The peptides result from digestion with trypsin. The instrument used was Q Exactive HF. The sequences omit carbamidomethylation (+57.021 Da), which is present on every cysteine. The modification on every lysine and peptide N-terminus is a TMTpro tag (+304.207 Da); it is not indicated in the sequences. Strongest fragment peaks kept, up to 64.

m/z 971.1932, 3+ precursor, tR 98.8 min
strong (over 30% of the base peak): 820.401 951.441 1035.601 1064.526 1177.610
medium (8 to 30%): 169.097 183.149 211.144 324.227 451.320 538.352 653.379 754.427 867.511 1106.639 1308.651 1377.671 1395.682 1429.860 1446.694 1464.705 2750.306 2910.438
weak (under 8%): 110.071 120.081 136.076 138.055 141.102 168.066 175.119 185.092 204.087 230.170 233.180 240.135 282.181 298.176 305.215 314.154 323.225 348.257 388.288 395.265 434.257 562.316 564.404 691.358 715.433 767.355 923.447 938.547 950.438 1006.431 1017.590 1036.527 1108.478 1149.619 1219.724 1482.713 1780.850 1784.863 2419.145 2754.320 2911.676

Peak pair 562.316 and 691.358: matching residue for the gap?
The two peaks differ by 129.042; this matches glutamate (E), residue mass 129.043.

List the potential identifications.
1. EQEEMLLMSSPLIAPAITN(+0.98)SK: 0.99

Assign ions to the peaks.
- internal-AP-28, 141.102
- internal-AP, 169.097
- internal-PL-28, 183.149
- internal-SP, 185.092
- internal-PL, 211.144
- internal-APA, 240.135
- internal-IAP, 282.181
- internal-SPL, 298.176
- tag ion, 305.215
- internal-PLI, 324.227
- internal-PLIA, 395.265
- b1, 434.257
- y1, 451.320
- y2, 538.352
- b2, 562.316
- y3, 653.379
- b3, 691.358
- y11^2, 715.433
- y4, 754.427
- b4, 820.401
- y5, 867.511
- a5, 923.447
- y6, 938.547
- b5, 951.441
- y7-18, 1017.590
- y7, 1035.601
- a6, 1036.527
- b6, 1064.526
- y8, 1106.639
- a7, 1149.619
- b7, 1177.610
- y9, 1219.724
- b8, 1308.651
- b9-18, 1377.671
- b9, 1395.682
- y11, 1429.860
- b10-18, 1464.705
- b10, 1482.713

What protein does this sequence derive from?
G protein-activated inward rectifier potassium channel 1 (Kcnj3, P63251), residues 360 to 380 (shared; other genes: 1).